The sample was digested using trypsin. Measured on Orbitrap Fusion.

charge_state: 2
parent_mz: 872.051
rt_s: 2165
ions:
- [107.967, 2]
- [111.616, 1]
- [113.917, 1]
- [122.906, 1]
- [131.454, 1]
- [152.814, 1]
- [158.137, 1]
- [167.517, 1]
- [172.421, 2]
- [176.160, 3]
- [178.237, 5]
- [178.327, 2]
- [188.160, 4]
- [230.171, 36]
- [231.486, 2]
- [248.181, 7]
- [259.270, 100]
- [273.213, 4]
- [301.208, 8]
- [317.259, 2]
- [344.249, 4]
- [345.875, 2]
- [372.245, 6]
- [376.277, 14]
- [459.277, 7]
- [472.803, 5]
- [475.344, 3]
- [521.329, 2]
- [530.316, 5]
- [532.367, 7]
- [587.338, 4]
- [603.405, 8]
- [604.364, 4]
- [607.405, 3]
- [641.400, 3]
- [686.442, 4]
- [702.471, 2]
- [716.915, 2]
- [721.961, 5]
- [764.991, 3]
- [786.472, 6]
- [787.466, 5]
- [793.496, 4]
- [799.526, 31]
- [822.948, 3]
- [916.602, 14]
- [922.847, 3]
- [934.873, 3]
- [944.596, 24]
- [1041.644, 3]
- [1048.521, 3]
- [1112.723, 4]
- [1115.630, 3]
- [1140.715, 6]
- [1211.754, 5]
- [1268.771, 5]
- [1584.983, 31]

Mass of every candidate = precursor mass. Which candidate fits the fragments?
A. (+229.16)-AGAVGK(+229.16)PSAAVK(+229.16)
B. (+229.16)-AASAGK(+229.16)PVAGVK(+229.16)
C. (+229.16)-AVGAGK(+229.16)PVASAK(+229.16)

B, peptide (+229.16)-AASAGK(+229.16)PVAGVK(+229.16). Matching the b and y ions to the spectrum gives 5 for A, 21 for B and 3 for C.

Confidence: good
What each peak is: y1 376.277, y2 475.344, y3 532.367, y4 603.405, y5 702.471, y6 799.526, y8(2+) 607.405, y10(2+) 686.442, y11(2+) 721.961, b1 301.208, b2 372.245, b3 459.277, b4 530.316, b5 587.338, b6 944.596, b6(2+) 472.803, b7 1041.644, b7(2+) 521.329, b8 1140.715, b9 1211.754, b10 1268.771, a1 273.213, a2 344.249, a6 916.602, a8 1112.723, intact tag 230.171